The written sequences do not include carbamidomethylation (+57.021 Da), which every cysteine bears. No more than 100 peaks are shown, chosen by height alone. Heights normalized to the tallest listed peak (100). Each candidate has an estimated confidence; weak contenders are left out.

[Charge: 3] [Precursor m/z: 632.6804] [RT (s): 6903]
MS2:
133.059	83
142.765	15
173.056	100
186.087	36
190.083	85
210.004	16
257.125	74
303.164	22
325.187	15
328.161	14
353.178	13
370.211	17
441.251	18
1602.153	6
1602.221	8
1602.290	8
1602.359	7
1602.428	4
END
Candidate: ANALAPGLFPSELAAGLIGN, probability 90%
PTMs: none
Theoretical neutral mass: 1895.0153 Da
Matched intensity: 83%
Cleavages seen: 7 of 19
Cleavage: one end was not made by the enzyme
Fragment matches:
y1	133.059
y2-NH3	173.056
b2	186.087
y2	190.083
b3	257.125
y3	303.164
b4-NH3	353.178
b4	370.211
b5	441.251

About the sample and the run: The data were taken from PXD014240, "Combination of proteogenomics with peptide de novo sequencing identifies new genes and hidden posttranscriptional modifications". Organism: Sordaria macrospora. Conditions of this sample: strain: R19027 (wild type); genotype: wild type; genome: PRJNA391581; material: mycelium; time: 7 days; medium: BMM liquid medium; method: trypsin digestion, pH 8. Digested with trypsin.